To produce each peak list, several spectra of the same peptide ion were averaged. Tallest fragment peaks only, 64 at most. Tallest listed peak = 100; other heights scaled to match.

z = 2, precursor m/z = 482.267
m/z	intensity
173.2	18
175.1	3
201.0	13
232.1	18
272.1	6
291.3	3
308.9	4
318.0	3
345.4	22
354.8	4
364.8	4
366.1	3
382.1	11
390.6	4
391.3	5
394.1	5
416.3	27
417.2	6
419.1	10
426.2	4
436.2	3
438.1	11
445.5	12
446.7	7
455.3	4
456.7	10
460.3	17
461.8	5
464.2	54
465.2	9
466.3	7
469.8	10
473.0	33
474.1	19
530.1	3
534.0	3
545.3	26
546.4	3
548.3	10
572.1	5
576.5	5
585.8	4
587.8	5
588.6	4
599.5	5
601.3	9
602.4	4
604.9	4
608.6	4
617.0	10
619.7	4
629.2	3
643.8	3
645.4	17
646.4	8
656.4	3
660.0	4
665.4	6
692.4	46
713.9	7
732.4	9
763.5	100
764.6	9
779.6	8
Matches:
1) SLAFEAIGR (0.99)
Modifications: none
Molecular formula: C43H70N12O13
Monoisotopic mass: 962.5185 Da
Bond coverage: 6 of 8
Source protein: Serine/threonine-protein kinase tor1 (tor1, O14356)
Protein positions: 312-320
Labelled peaks:
173.2	18	a2
175.1	3	y1
201.0	13	b2
232.1	18	y2
272.1	6	b3
291.3	3	?
308.9	4	?
318.0	3	?
345.4	22	?
354.8	4	?
364.8	4	?
366.1	3	?
382.1	11	?
390.6	4	?
391.3	5	?
394.1	5	?
416.3	27	y4
417.2	6	y4 M+1
419.1	10	b4
426.2	4	?
436.2	3	?
438.1	11	?
445.5	12	?
446.7	7	?
455.3	4	?
456.7	10	?
460.3	17	?
461.8	5	?
464.2	54	?
465.2	9	?
466.3	7	?
469.8	10	?
473.0	33	precursor-18^2
474.1	19	?
530.1	3	?
534.0	3	?
545.3	26	y5
546.4	3	y5 M+1
548.3	10	b5
572.1	5	?
576.5	5	?
585.8	4	?
587.8	5	?
588.6	4	?
599.5	5	?
601.3	9	b6-18
602.4	4	b6-18 M+1
604.9	4	?
608.6	4	?
617.0	10	?
619.7	4	?
629.2	3	?
643.8	3	?
645.4	17	?
646.4	8	?
656.4	3	?
660.0	4	?
665.4	6	?
692.4	46	y6
713.9	7	?
732.4	9	b7
763.5	100	y7
764.6	9	y7 M+1
779.6	8	?

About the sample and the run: Species of origin: Schizosaccharomyces pombe. Fragmentation type: CID. Fragment m/z values are accurate only to about 0.5.